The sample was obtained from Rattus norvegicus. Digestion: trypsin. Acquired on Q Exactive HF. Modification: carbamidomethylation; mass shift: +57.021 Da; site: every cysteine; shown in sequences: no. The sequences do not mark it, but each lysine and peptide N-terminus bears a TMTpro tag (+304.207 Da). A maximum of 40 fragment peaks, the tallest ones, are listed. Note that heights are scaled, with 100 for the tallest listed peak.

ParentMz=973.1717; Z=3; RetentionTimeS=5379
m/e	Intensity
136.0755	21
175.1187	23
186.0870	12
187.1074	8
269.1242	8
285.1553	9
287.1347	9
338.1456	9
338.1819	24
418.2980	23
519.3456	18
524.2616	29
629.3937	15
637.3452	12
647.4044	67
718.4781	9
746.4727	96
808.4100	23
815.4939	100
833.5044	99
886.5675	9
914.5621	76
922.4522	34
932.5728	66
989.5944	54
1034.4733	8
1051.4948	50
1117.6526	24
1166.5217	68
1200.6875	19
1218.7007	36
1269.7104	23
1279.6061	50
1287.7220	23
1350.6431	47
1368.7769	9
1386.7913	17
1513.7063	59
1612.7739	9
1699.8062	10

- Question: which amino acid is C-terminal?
  Arginine, i.e. R.

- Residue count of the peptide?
  23 residues in total.

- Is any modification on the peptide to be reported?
  No, there is none to report.

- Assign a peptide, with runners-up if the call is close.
  LTQVSVGQTSVYALDENGNLWYR - confident, 99%

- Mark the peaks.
  175.12 y1
338.18 y2
524.26 y3
637.35 y4
808.41 y6
922.45 y7
1051.49 y8
1166.52 y9
1279.61 y10
1350.64 y11
1513.71 y12
1612.77 y13
1699.81 y14
418.30 b1
519.35 b2
647.40 b3
746.47 b4
833.50 b5
932.57 b6
989.59 b7
1117.65 b8
1218.70 b9
1034.47 y8-NH3
629.39 b3-H2O
815.49 b5-H2O
914.56 b6-H2O
1200.69 b9-H2O
1287.72 b10-H2O
1386.79 b11-H2O
718.48 a4
186.09 int(GQ)
187.11 int(VS)
269.12 int(GQT-H2O)
285.16 int(VGQ)
287.13 int(GQT)
136.08 imm. Y

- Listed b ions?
  b1, b2, b3, b4, b5, b6, b7, b8 and b9.

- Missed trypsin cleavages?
  Zero.

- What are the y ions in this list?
  y1, y2, y3, y4, y6, y7, y8, y9, y10, y11, y12, y13 and y14.

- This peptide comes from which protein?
  Tectonin beta-propeller repeat-containing protein 1 (Tecpr1, Q3ZBA0), residues 1041 to 1063.